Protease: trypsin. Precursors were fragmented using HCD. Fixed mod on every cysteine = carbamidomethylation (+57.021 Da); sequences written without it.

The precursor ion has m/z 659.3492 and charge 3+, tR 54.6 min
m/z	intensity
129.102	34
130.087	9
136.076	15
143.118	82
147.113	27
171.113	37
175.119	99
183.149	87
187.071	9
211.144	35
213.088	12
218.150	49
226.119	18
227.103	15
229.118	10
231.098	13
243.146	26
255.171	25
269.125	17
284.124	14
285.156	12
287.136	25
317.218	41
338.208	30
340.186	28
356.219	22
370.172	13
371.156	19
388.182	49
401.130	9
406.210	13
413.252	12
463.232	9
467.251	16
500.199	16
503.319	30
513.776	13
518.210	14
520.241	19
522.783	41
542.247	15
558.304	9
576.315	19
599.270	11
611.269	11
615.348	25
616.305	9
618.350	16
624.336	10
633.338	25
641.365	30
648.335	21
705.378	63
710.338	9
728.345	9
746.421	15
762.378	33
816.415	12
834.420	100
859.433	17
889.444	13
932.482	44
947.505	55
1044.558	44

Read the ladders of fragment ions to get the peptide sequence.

From precursor m/z 659.3492 and charge 3+, the neutral mass comes to 1975.026 Da.

From a start of water plus a proton (19.018), the y ions read from the C-terminal end:
y1 147.113: +128.095 = K
y2 218.150: +71.037 = A
y3 317.218: +99.068 = V
y5 503.319: +186.101 = a gap, perhaps S + V
y6 618.350: +115.031 = D
y7 705.378: +87.028 = S
y8 834.420: +129.042 = E
y9 947.505: +113.085 = L/I
y10 1044.558: +97.053 = P
Delta mass, final y ion to intact peptide (MH+): 931.48 = an open gap

b series, N-terminal residue first, counted from a proton (1.007):
b2 171.113: +170.106 = a gap, perhaps A + V, or G + L/I
b3 285.156: +114.043 = N
b4 413.252: +128.096 = K
b5 576.315: +163.063 = Y
b6 633.338: +57.023 = G
b7 746.421: +113.083 = L/I
b ion 932.482: +186.061 = a gap, perhaps W, or A + D, or E + G

These singly charged ions give only part of the sequence: {170.106}NKYGL{186.061}PLESD{186.101}VAK. Mass does not tell L from I, so L stands for either.

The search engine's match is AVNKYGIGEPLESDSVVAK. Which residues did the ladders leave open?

Gap 170.106 -> AV (170.106)
Gap 186.061 -> GE (186.064)
Gap 186.101 -> SV (186.100)
The peptide's calculated mass is 1975.026 Da.

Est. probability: 0.99
Ion assignments: y1 at 147.11, y2 at 218.15, y3 at 317.22, y5 at 503.32, y6 at 618.35, y7 at 705.38, y8 at 834.42, y9 at 947.51, y10 at 1044.56, y10²⁺ at 522.78, b2 at 171.11, b3 at 285.16, b4 at 413.25, b5 at 576.32, b6 at 633.34, b7 at 746.42, b9 at 932.48, y1-H2O at 129.10, y1-NH3 at 130.09, y8-H2O at 816.42, y10-H2O²⁺ at 513.78, b5-H2O at 558.30, b6-NH3 at 616.31, a2 at 143.12, int. PL-CO at 183.15, int. GE at 187.07, int. PL at 211.14, int. EP at 227.10, int. NK at 243.15, int. GEP at 284.12, int. EPL at 340.19, int. NKY at 406.21, int. NKYG at 463.23, int. PLESD at 542.25, Y immonium at 136.08